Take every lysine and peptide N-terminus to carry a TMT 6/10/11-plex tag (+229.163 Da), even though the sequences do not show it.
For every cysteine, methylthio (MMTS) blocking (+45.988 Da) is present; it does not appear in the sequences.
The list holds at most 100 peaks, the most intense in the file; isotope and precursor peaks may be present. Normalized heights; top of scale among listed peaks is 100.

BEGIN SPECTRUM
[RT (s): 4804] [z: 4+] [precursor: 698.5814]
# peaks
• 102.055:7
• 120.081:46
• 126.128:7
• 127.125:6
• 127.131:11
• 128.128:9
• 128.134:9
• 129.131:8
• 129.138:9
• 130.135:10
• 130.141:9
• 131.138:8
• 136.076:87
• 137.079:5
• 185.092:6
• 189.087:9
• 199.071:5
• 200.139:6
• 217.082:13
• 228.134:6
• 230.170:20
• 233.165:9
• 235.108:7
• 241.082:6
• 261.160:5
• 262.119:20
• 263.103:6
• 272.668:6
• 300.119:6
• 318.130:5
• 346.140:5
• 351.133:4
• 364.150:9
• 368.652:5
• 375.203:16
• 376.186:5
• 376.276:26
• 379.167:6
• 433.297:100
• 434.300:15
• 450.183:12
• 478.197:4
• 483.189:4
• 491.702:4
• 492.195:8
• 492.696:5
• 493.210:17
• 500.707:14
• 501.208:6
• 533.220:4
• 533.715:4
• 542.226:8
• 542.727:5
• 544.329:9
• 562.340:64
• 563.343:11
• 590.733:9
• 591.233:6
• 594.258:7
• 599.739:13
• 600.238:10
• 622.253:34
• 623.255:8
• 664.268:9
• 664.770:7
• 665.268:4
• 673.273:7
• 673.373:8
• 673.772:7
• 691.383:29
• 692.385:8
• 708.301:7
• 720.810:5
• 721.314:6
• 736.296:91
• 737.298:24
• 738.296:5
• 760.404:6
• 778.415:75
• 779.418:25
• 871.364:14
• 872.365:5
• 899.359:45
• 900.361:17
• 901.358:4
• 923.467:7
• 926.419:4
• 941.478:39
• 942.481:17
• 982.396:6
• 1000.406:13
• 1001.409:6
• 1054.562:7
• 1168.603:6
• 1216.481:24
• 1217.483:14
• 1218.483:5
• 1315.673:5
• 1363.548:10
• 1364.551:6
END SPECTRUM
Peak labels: 376.276 y1 | 433.297 y2 | 562.340 y3 | 691.383 y4 | 778.415 y5 | 941.478 y6 | 1054.562 y7 | 1168.603 y8 | 1315.673 y9 | 379.167 b1 | 493.210 b2 | 622.253 b3 | 736.296 b4 | 899.359 b5 | 1000.406 b6 | 1216.481 b8 | 1363.548 b9 | 544.329 y3-H2O | 272.668 y3-H2O^2 | 673.373 y4-H2O | 760.404 y5-H2O | 923.467 y6-H2O | 982.396 b6-H2O | 594.258 a3 | 708.301 a4 | 871.364 a5 | 189.087 int. TD-CO | 199.071 int. TD-H2O | 200.139 int. NL-CO | 217.082 int. TD | 228.134 int. NL | 233.165 int. FI-CO | 235.108 int. DF-CO | 261.160 int. FI | 262.119 int. FN | 263.103 int. DF | 300.119 int. TTD-H2O | 318.130 int. TTD | 346.140 int. TDF-H2O | 364.150 int. TDF | 375.203 int. IFN | 376.186 int. DFI | 102.055 immonium E | 120.081 immonium F | 136.076 immonium Y | 230.170 cleaved tag | 126.128 tag reporter | 127.125 tag reporter | 127.131 tag reporter | 128.128 tag reporter | 128.134 tag reporter | 129.131 tag reporter | 129.138 tag reporter | 130.135 tag reporter | 130.141 tag reporter | 131.138 tag reporter | 137.079 immonium Y iso1 | 434.300 y2 iso1 | 563.343 y3 iso1 | 623.255 b3 iso1 | 692.385 y4 iso1 | 737.298 b4 iso1 | 738.296 b4 iso2 | 779.418 y5 iso1 | 872.365 a5 iso1 | 900.361 b5 iso1 | 901.358 b5 iso2 | 942.481 y6 iso1 | 1001.409 b6 iso1 | 1217.483 b8 iso1 | 1218.483 b8 iso2 | 1364.551 b9 iso1
ID: CNENYTTDFIFNLYSEEGK - very high, 99%
Modifications: only the fixed ones
Molecular formula: C118[13C]8H185N25[15N]2O40S2
Calculated monoisotopic mass: 2790.2923 Da
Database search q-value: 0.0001
Protein: ATP-dependent 6-phosphofructokinase, muscle type (Pfkm, P47857)
Location: 631-649
Taxon: Mus musculus

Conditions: The biological source of the sample is Mus musculus. Sample details: strain: C57BL/6J; material: quadriceps muscle; extract: TiO2 phosphopeptide enrichment (acetyl-lysine flow-through); sex: male; mixed groups: young, aged, aged + Corylin, pooled reference. For digestion, trypsin was used. Spectrometer: Orbitrap Fusion Lumos.